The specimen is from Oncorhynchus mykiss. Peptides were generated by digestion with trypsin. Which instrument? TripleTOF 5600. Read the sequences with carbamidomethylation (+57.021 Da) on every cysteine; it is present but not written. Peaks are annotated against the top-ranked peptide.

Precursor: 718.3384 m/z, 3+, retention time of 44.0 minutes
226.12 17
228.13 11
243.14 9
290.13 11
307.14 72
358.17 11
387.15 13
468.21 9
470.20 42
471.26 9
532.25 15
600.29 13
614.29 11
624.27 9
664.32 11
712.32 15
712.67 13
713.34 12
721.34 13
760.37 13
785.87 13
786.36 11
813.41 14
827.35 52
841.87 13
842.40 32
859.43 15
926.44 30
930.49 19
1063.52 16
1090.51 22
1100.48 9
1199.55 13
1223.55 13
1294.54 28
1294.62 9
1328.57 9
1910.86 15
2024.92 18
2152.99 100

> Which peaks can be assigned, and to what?
226.12,b2-NH3
228.13,NL internal
243.14,b2
307.14,y2
470.20,y3
471.26,b4
532.25,y8(2+)
614.29,b11(2+)
712.67,precursor-NH3(3+)
721.34,b13(2+)
760.37,b7
785.87,b14(2+)
827.35,y6
841.87,y14(2+)
842.40,b15(2+)
926.44,y7
930.49,b9
1090.51,b10
1294.54,y10
1910.86,y16
2024.92,y17
2152.99,precursor

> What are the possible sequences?
* KNLDSTTVACHVDEIYCK (confidence 99%)

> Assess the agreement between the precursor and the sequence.
Calculated m/z 718.3382 implies an error of +0.2 ppm.